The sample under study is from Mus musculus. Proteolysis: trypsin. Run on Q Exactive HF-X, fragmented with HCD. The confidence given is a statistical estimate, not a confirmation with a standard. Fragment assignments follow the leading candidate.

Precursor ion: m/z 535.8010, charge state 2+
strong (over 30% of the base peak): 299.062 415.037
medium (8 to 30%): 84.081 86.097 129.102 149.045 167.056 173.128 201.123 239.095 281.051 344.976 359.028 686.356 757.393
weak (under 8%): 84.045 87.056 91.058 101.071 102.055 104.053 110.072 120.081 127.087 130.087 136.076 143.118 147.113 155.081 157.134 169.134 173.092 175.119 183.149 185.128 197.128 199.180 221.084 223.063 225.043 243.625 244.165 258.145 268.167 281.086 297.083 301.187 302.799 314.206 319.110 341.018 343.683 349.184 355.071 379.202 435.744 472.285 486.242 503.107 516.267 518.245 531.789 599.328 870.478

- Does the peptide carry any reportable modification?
  No reportable modification.

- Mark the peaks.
    86.10 L/I immonium
  110.07 H immonium
  173.13 a2
  175.12 y1
  201.12 b2
  314.21 b3
  343.68 y6²⁺
  349.18 y3
  379.20 y7²⁺
  435.74 y8²⁺
  486.24 y4
  599.33 y5
  686.36 y6
  757.39 y7
  870.48 y8

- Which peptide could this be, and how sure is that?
    SLLASLHSSR (prob. 0.99)

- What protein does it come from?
  E3 ubiquitin-protein ligase UBR4 (Ubr4, A2AN08), residues 2525 to 2534.